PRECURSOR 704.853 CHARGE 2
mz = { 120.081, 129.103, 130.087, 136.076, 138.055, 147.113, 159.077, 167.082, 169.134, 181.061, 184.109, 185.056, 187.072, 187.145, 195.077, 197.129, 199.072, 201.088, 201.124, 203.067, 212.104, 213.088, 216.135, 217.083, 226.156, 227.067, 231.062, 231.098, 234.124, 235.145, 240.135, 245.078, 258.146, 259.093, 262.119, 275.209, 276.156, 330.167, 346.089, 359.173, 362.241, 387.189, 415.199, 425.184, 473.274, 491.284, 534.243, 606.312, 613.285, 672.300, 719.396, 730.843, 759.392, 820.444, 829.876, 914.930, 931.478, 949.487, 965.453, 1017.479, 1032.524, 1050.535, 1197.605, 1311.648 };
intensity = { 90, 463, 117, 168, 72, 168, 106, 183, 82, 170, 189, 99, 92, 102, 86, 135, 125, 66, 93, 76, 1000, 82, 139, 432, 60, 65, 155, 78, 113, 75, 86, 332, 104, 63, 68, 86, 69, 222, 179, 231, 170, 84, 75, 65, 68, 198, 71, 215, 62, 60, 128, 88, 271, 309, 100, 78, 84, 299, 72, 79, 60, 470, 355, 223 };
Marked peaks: y1 +K at 147.113, y2 +K at 275.209, y3 +S at 362.241, y4 +E at 491.284, y5 +D at 606.312, y6 +I at 719.396, y7 +T at 820.444, y8 +E at 949.487, y9 +T at 1050.535, y10 +F at 1197.605, y11 +N at 1311.648, b2 +PN at 212.104, b3 +F at 359.173, y1-H2O at 129.103, y1-NH3 at 130.087, y4-H2O at 473.274, y8-H2O at 931.478, y9-H2O at 1032.524, b2-NH3 at 195.077, b6-H2O at 672.300, a2 at 184.109, internal ES-H2O at 199.072, internal TE-H2O at 213.088, internal SK at 216.135, internal ES at 217.083, internal DE-H2O at 227.067, internal TE at 231.098, internal NF-CO at 234.124, internal DE at 245.078, internal NF at 262.119, internal TID at 330.167, Imm-F at 120.081
Ranking:
1. PNFTETIDESKK: 0.99
PTMs: none | Chemical formula: C61H97N15O23 | Intensity explained: 67% | Cleavages seen: 11 of 11 | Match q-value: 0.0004 | Peptide ends: one end was not made by the enzyme | Order taken from the database: none

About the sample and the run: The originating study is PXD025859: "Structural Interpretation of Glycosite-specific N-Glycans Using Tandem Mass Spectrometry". The sample: organism: Mus musculus; material: brain; treatment: sialidase. Enzymatic digestion was performed using trypsin. Instrument and fragmentation method: Orbitrap Fusion Lumos, HCD.